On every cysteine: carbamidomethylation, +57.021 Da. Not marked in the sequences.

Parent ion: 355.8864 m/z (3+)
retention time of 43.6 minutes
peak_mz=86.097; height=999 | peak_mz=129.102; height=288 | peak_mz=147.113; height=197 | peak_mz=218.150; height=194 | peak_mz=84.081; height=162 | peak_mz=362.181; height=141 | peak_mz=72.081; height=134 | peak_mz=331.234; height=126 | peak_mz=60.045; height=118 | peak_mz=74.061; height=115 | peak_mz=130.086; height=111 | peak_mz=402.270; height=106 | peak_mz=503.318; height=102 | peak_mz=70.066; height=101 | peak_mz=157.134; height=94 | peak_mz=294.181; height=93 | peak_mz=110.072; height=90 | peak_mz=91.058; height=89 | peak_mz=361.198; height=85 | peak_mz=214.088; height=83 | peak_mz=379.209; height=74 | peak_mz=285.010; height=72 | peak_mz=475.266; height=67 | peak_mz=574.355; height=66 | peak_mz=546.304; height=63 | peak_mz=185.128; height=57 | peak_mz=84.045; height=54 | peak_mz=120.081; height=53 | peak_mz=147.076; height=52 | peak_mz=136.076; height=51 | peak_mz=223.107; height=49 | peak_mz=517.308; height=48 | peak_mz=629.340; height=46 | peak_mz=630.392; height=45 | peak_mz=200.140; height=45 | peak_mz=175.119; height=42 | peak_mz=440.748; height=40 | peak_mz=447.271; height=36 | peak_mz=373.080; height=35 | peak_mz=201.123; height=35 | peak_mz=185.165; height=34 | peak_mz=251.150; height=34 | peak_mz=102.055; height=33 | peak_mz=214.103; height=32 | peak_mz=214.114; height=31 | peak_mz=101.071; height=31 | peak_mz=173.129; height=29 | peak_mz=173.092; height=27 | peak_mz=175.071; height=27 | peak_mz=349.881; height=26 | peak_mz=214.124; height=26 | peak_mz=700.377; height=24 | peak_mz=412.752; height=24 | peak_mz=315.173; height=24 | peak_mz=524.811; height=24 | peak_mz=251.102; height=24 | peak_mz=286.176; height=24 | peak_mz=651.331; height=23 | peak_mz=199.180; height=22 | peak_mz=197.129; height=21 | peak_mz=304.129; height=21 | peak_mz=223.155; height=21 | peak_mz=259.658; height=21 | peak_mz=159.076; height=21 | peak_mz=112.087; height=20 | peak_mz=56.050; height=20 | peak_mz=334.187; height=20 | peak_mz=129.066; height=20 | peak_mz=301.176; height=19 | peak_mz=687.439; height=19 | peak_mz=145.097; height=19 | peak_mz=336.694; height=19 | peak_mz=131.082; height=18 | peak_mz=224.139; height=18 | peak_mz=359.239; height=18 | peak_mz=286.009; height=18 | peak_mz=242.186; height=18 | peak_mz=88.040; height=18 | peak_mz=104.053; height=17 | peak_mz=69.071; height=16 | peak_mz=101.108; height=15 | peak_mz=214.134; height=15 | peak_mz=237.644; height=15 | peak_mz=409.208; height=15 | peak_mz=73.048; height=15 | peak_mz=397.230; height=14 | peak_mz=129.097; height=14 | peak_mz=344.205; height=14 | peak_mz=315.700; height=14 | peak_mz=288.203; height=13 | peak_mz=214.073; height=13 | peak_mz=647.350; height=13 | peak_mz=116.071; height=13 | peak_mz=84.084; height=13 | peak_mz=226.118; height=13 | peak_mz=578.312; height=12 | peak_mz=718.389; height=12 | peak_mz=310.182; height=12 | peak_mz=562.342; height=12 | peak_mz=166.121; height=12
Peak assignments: 147.11: y1 +K; 74.06: y1^2; 218.15: y2 +A; 331.23: y3 +L; 166.12: y3^2; 402.27: y4 +A; 503.32: y5 +T; 574.36: y6 +A; 687.44: y7 +I; 412.75: y8^2 +H; 379.21: b3 +QLH; 129.10: y1-H2O; 130.09: y1-NH3; 200.14: y2-H2O; 201.12: y2-NH3; 224.14: b2-H2O; 361.20: b3-H2O; 362.18: b3-NH3; 475.27: b4-NH3; 237.64: b4-H2O^2; 546.30: b5-NH3; 647.35: b6-NH3; 718.39: b7-NH3; 101.07: a1; 349.88: p-H2O^3; 145.10: int AT-CO; 157.13: int IA-CO; 173.09: int AT; 185.13: int IA; 223.16: int LH-CO; 251.15: int LH; 286.18: int IAT; 84.05: imm Q-NH3; 84.08: imm K-NH3; 86.10: imm L/I; 101.11: imm K; 110.07: imm H
Sequence: QLHIATALAK
Certainty: 0.99
Other possibilities: n/a
Modifications: none; Chemical formula: C48H84N14O13; Calculated monoisotopic mass: 1064.6342 Da; Mass error: +2.9 ppm; Share of listed intensity explained: 63%; Order taken from the database: Q1-L2

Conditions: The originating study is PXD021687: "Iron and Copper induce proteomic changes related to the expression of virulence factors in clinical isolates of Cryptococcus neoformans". Biological source: Cryptococcus neoformans VNI. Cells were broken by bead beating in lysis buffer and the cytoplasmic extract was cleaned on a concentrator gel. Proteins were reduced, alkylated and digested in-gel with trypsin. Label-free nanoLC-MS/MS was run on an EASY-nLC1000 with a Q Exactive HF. Sample conditions: strain: clinical isolate 2807 (VNI); material: cytoplasmic protein extract of yeast cells; medium: minimal medium. Digestion enzyme: trypsin. Mass spectrometer used: Q Exactive HF.